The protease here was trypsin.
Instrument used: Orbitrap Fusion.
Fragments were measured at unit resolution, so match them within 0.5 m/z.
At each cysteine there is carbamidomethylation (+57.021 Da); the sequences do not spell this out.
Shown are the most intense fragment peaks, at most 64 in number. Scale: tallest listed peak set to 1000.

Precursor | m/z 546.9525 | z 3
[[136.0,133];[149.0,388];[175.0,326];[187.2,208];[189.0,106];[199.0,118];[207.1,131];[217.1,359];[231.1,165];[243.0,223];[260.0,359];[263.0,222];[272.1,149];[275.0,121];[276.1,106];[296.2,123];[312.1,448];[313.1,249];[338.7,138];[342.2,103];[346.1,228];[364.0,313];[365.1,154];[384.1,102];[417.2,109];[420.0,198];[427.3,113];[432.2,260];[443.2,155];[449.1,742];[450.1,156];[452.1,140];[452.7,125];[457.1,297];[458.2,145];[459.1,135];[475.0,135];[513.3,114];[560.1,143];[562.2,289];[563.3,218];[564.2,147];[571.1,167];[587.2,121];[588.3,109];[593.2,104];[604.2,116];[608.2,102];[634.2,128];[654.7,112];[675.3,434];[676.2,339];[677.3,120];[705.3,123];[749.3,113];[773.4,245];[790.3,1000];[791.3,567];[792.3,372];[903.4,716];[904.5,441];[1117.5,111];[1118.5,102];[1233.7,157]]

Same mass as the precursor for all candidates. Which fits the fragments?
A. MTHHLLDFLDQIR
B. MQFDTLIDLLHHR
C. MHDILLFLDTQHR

Select B (MQFDTLIDLLHHR). b and y ions matched to peaks: 3 for A, 10 for B and 4 for C.

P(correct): 99%
Annotated peaks:
y1 175.0
b2-17 243.0
b2 260.0
y2 312.1
y3 449.1
y3+i 450.1
y7^2 452.1
y4 562.2
y5 675.3
y6-17 773.4
y6 790.3
y6+i 791.3
y7 903.4
y7+i 904.5
y9 1117.5